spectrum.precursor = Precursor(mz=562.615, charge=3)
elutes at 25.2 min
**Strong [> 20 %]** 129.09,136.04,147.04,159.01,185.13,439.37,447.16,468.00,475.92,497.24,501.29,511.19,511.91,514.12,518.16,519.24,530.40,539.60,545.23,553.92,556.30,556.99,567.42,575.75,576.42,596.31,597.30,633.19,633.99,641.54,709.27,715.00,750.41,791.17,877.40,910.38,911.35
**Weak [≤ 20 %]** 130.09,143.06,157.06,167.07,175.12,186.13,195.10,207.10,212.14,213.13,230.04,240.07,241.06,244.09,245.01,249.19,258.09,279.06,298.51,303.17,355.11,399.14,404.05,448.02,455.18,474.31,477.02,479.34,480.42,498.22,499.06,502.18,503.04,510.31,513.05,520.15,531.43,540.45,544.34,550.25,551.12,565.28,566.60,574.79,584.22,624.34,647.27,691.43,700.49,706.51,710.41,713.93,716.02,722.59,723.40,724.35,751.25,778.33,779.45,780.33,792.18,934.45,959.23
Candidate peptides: {"QEYDESGPAIVH[Carbamidomethyl]RK": 0.90}
Modified residues: carbamidomethylation on H12 | Elemental formula: C72H112N22O25 | Matched intensity: 38% | Cleavages seen: 12 of 13 | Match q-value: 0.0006 | Measured neutral mass: 1684.823 Da | Residues the ladder does not order: Q1-E2
Peak annotations: 147.04 y(1) | 303.17 y(2) | 497.24 y(3) | 596.31 y(4) | 709.27 y(5) | 780.33 y(6) | 877.40 y(7) | 439.37 y(7)++ | 934.45 y(8) | 468.00 y(8)++ | 511.19 y(9)++ | 575.75 y(10)++ | 633.19 y(11)++ | 715.00 y(12)++ | 258.09 b(2) | 129.09 y(1)-H2O | 518.16 b(4)-H2O | 230.04 a(2) | 556.99 p-H2O+++ | 136.04 immonium Y | 498.22 y(3) isotope | 597.30 y(4) isotope | 710.41 y(5) isotope

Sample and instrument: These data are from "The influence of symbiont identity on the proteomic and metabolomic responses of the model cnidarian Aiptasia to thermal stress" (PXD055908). This one is from Exaiptasia diaphana. Proteolytic enzyme: trypsin. The mass spectrometer used was Orbitrap Fusion Lumos, with HCD as the fragmentation method. Expect fragment mass errors of up to 0.5 m/z.